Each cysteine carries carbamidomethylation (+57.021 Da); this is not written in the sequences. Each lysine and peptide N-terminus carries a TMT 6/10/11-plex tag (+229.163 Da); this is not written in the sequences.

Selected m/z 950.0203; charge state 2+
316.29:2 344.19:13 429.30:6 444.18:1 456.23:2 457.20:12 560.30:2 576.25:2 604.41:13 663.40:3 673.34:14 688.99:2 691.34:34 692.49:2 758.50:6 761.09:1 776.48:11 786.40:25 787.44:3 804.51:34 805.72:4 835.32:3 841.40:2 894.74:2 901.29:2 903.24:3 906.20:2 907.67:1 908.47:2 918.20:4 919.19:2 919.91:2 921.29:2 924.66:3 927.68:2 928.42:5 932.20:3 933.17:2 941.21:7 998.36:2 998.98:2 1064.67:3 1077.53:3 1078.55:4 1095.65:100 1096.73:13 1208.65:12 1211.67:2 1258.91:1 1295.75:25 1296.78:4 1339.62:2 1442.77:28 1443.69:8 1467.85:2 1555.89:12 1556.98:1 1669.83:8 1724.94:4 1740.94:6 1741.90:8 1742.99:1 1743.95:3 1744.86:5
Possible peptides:
1) NIFSIPYFQQTGVR (confident, 99%)
Monoisotopic mass: 1898.0253 Da | Mass error: +0.4 ppm | Explained intensity: 80% | Bonds covered: 10 of 13 | Protein match: Phosphoglucomutase-1 (PGM1, P36871) | Peptide ends: one end was not made by the enzyme | Residues whose order the peaks leave open: P6-Y7, T11-V13
Labelled peaks:
  316.29 a1
  344.19 b1
  429.30 a2
  457.20 b2
  560.30 y5
  604.41 b3
  663.40 a4
  673.34 b4-H2O
  691.34 b4
  692.49 b4 isotope
  776.48 a5
  786.40 b5-H2O
  804.51 b5
  941.21 p-H2O^2
  1064.67 b7
  1077.53 y9-H2O
  1078.55 y9-NH3
  1095.65 y9
  1096.73 y9 isotope
  1208.65 y10
  1211.67 b8
  1295.75 y11
  1296.78 y11 isotope
  1442.77 y12
  1443.69 y12 isotope
  1467.85 b10
  1555.89 y13
  1556.98 y13 isotope
  1724.94 b13

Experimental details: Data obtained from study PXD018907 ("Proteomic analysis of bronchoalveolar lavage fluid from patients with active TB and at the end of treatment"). Taxon: Homo sapiens. Recorded for this sample: material: bronchoalveolar lavage fluid supernatant; mixed groups: active TB pretreatment and end of treatment in one TMT set; extract: albumin and IgG depleted, C18 StageTip fractionated peptides; fraction: fraction 9. Peptides were produced with trypsin as the protease. Spectra from Orbitrap Fusion Lumos, fragmentation method CID. Fragment tolerance: 0.5 m/z.